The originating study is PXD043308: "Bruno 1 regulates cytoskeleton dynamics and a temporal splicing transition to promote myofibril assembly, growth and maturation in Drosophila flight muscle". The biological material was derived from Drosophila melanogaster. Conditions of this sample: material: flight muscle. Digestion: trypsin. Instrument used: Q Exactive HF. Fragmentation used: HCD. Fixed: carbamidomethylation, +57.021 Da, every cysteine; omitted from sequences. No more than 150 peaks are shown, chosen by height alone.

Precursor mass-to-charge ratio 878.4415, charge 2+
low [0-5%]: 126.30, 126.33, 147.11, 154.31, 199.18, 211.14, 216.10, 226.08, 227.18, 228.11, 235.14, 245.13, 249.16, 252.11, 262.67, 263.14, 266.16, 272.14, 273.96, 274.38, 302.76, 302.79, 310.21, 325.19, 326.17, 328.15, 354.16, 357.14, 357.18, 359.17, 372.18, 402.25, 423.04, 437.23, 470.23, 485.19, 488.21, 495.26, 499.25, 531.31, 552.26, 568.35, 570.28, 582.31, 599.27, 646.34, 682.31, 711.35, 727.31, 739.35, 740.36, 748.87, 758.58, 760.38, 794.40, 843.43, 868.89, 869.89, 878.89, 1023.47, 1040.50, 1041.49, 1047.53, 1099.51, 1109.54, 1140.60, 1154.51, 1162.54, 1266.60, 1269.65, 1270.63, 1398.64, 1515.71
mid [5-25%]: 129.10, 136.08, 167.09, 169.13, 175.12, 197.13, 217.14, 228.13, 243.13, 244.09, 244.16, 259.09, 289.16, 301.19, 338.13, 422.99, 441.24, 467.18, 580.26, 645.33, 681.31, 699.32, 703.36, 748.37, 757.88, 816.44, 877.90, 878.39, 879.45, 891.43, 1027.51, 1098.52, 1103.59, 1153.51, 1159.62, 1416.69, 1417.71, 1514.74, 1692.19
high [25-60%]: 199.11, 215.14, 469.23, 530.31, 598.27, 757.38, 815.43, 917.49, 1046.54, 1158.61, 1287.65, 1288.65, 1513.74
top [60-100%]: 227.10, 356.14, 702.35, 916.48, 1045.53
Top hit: LEPEEIETLGDQINR
Certainty: 0.99
Modifications: none | Chemical formula: C74H122N20O29 | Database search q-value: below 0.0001 | Protein: Laminin subunit beta-1 (LanB1, P11046) | Species: Drosophila melanogaster | Order not shown by the fragments: L1-E2
Labelled peaks: y1 (175.12); int EP-CO (199.11); a2 (215.14); int DQ-CO (216.10); int EP (227.10); int EP iso1 (228.11); int IN (228.13); b2 (243.13); int DQ (244.09); int EE (259.09); y2-NH3 (272.14); y2 (289.16); int EPE-H2O (338.13); int EEI-H2O (354.16); int EPE (356.14); int EEI (372.18); y3 (402.25); a4 (441.24); b4 (469.23); int EPEE (485.19); y4 (530.31); y4 iso1 (531.31); a5 (570.28); b5-H2O (580.26); b5 (598.27); b5 iso1 (599.27); y5 (645.33); y5 iso1 (646.34); int PEEIET (699.32); y6 (702.35); y6 iso1 (703.36); b6 (711.35); y13-H2O²⁺ (748.37); y13-H2O²⁺ iso1 (748.87); y13²⁺ (757.38); y13²⁺ iso1 (757.88); y7 (815.43); y7 iso1 (816.44); y8 (916.48); y8 iso1 (917.49); y9-H2O (1027.51); y9 (1045.53); y9 iso1 (1046.54); y9 iso2 (1047.53); y10-H2O (1140.60); y10 (1158.61); y10 iso1 (1159.62); y11-H2O (1269.65); y11-NH3 (1270.63); y11 (1287.65); y11 iso1 (1288.65); y12 (1416.69); y12 iso1 (1417.71); y13 (1513.74); y13 iso1 (1514.74)